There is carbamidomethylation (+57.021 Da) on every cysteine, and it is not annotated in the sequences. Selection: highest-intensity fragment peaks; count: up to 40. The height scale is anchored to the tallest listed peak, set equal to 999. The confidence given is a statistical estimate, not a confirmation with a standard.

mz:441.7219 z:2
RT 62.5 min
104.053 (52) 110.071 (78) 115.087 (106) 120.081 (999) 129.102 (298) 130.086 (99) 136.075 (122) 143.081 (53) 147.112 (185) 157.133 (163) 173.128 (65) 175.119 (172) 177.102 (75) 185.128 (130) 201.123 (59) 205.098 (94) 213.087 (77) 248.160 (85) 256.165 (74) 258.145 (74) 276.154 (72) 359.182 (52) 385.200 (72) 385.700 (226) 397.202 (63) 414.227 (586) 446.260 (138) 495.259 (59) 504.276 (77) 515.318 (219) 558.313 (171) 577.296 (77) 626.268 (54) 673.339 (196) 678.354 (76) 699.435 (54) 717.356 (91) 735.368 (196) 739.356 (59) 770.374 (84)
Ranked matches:
#1 FGTMGLEK: confident, 99%
Mods: none; Molecular formula: C39H63N9O12S; Calculated monoisotopic mass: 881.4317 Da; Matched intensity: 44%; Observed mass: 881.429 Da; Order not shown by the fragments: G5-L6
Annotated peaks: 104.053 (imm M); 120.081 (imm F); 129.102 (y1-18); 130.086 (y1-17); 147.112 (y1); 177.102 (a2); 205.098 (b2); 258.145 (y2-18); 276.154 (y2); 359.182 (y7-18^2+); 446.260 (y4); 577.296 (y5); 717.356 (y7-18); 735.368 (y7)

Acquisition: Source species: Dreissena rostriformis bugensis. Sample conditions: material: digestive gland. Proteolysis: trypsin. The instrument was Q Exactive HF-X.